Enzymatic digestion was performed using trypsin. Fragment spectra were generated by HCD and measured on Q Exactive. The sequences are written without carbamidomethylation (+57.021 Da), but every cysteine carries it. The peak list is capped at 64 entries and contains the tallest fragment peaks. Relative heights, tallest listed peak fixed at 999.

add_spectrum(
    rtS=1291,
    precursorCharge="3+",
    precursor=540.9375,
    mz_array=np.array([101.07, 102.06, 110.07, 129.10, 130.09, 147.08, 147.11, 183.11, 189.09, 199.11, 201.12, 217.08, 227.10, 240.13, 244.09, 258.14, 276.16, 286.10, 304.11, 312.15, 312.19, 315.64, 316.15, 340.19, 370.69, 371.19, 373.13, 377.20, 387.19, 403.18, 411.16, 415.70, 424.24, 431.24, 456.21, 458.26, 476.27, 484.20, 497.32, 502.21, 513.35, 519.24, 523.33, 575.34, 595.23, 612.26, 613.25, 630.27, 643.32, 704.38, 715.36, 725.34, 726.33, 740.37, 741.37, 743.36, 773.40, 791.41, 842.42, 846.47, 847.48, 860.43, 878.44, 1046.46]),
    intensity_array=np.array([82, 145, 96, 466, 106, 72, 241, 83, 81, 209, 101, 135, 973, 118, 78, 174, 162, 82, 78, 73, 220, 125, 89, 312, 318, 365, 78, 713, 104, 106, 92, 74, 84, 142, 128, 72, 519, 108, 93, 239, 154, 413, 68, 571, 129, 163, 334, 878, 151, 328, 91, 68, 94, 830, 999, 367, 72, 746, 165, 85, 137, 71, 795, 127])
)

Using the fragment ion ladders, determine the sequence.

Taking the precursor at m/z 540.9375 with its charge of 3+, we get a neutral mass of 1619.791 Da.

y series, read from the C-terminus, starting from water plus a proton (19.018):
y1 147.11: +128.09 = K
y2 276.16: +129.05 = E
y3 377.20: +101.04 = T
y4 476.27: +99.07 = V
y5 575.34: +99.07 = V
y6 704.38: +129.04 = E
y7 791.41: +87.03 = S
y8 878.44: +87.03 = S
MH+ exceeds the last y ion by 742.36, corresponding to residues not identified by this step

b ions, from the N-terminus, starting at a proton (1.007):
b2 258.14: +257.13 = a gap that fits A + W, or E + K, or R + T (order open)
b3 387.19: +129.05 = E
b4 502.21: +115.02 = D
b5 630.27: +128.06 = Q
b6 743.36: +113.09 = L/I
b ion 1046.46: +303.10 = residues not identified by this step

The steps fix [257.13]EDQLSSEVVTEK, where a mass stands for residues that they leave open. L stands for leucine or isoleucine, which have the same mass.

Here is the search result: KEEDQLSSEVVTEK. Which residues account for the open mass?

257.13 Da is KE, whose residues add up to 257.138.
The whole peptide comes to 1619.789 Da, against 1619.791 measured.

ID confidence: almost certain
Peak assignments:
101.07 → Imm-Q
102.06 → Imm-E
129.10 → y1-H2O
130.09 → y1-NH3
147.11 → y1
183.11 → int. LS-H2O
189.09 → int. SE-CO
201.12 → int. LS
217.08 → int. SE
240.13 → b2-H2O
244.09 → int. DQ
258.14 → b2
276.16 → y2
286.10 → int. SSE-H2O
304.11 → int. SSE
315.64 → b5 2+
316.15 → int. SEV
373.13 → int. EDQ
377.20 → y3
387.19 → b3
403.18 → int. SSEV
415.70 → b7 2+
458.26 → y4-H2O
476.27 → y4
484.20 → b4-H2O
502.21 → b4
575.34 → y5
612.26 → b5-H2O
613.25 → b5-NH3
630.27 → b5
704.38 → y6
715.36 → a6
725.34 → b6-H2O
726.33 → b6-NH3
743.36 → b6
773.40 → y7-H2O
791.41 → y7
860.43 → y8-H2O
878.44 → y8
1046.46 → b9